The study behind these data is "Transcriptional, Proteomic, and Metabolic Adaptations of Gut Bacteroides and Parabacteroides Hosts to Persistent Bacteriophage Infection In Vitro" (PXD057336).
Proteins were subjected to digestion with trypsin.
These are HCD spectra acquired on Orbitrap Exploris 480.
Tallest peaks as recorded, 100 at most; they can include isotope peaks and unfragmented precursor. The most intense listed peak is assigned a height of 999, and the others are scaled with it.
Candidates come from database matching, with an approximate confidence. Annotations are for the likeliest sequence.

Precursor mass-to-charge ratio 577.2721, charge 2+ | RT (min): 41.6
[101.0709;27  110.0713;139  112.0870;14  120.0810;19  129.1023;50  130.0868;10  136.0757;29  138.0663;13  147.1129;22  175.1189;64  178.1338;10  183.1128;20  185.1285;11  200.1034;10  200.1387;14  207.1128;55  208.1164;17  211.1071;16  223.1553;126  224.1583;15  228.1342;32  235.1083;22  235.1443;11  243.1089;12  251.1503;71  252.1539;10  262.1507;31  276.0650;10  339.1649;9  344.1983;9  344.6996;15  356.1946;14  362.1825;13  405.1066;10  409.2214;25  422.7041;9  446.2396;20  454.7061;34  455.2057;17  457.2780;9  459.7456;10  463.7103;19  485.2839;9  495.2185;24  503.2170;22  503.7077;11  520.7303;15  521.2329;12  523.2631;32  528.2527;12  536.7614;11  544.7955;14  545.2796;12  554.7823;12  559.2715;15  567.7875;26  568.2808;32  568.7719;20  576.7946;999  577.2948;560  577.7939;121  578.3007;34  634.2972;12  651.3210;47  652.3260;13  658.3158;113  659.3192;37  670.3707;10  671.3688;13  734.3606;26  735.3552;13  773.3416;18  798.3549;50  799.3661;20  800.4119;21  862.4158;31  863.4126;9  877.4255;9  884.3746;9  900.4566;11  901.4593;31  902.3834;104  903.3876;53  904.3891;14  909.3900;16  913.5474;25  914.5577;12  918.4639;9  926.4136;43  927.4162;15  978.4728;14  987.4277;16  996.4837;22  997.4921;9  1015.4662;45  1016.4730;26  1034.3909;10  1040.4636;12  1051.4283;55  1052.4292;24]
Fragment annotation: 175.1189 = y1; 262.1507 = y2; 409.2214 = y3; 523.2631 = y4; 651.3210 = y5; 798.3549 = y6; 926.4136 = y7; 463.7103 = y7 2+; 1040.4636 = y8; 520.7303 = y8 2+; 228.1342 = b2; 356.1946 = b3; 634.2972 = y5-NH3; 734.3606 = y6-CH4SO; 862.4158 = y7-CH4SO; 909.3900 = y7-NH3; 454.7061 = y7-H2O 2+; 211.1071 = b2-NH3; 339.1649 = b3-NH3; 200.1387 = a2; 101.0709 = imm Q; 112.0870 = imm R-NH3; 120.0810 = imm F; 455.2057 = y7-H2O 2+ M+1; 521.2329 = y8 2+ M+1; 652.3260 = y5 M+1; 863.4126 = y7-CH4SO M+1; 927.4162 = y7 M+1
Ranking:
- LNQM[Oxidation]QNFSR (confident, 99%)
Modifications: oxidation on M4
Chemical formula: C47H76N16O16S
Monoisotopic mass: 1152.5346 Da
Matched intensity: 16%
Cleavages seen: 8 of 8